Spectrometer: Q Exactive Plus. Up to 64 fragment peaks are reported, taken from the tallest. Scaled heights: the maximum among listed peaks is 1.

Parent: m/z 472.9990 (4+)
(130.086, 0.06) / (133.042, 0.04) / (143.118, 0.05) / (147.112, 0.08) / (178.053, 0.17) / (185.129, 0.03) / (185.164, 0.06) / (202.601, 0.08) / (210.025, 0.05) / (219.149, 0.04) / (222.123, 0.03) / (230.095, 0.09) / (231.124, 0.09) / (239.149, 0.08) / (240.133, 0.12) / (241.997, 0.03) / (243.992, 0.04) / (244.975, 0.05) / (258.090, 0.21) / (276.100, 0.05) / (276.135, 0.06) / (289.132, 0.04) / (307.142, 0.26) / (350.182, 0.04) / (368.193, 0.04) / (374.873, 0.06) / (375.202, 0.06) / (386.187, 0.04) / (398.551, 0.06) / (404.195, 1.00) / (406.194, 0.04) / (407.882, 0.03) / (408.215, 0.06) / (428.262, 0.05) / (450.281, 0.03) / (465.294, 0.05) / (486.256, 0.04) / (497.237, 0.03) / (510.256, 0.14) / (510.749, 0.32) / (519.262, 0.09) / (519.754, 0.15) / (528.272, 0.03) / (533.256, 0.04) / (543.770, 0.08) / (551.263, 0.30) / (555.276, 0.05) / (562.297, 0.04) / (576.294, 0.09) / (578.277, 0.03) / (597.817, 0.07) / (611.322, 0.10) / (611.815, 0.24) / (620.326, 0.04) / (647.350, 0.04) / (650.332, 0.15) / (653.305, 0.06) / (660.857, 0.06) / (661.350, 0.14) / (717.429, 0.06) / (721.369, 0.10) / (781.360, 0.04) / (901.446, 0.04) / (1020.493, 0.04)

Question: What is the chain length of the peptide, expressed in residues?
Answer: Its length is 15 residues.

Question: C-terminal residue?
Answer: Lysine, K.

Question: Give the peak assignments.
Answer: [(147.112, "y1+"), (307.142, "y2+"), (404.195, "y3+"), (202.601, "y3++"), (551.263, "y4+"), (276.135, "y4++"), (650.332, "y5+"), (721.369, "y6+"), (486.256, "y8++"), (620.326, "b10++"), (130.086, "y1-NH3+"), (289.132, "y2-H2O+"), (386.187, "y3-H2O+"), (533.256, "y4-H2O+"), (239.149, "b2-H2O+"), (240.133, "b2-NH3+"), (368.193, "b3-NH3+"), (497.237, "b4-NH3+"), (901.446, "b7-NH3+"), (519.262, "b8-H2O++"), (519.754, "b8-NH3++"), (576.294, "b9-NH3++"), (611.322, "b10-H2O++"), (611.815, "b10-NH3++"), (660.857, "b11-H2O++"), (661.350, "b11-NH3++"), (185.129, "int(IA)"), (230.095, "int(PC(+57.02)-CO)"), (258.090, "int(PC(+57.02))"), (450.281, "int(KHIA)"), (133.042, "C(cam) immonium")]

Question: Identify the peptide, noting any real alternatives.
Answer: QKQEEFKHIAVFPC(+57.02)K
Match confidence: 0.99

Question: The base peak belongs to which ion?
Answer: Assignment for m/z 404.195: y3+, i.e. the last 3 residues (PCK), charge 1+.

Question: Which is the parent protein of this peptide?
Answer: Eukaryotic translation initiation factor 5B (Eif5b, Q05D44), residues 1075 to 1089.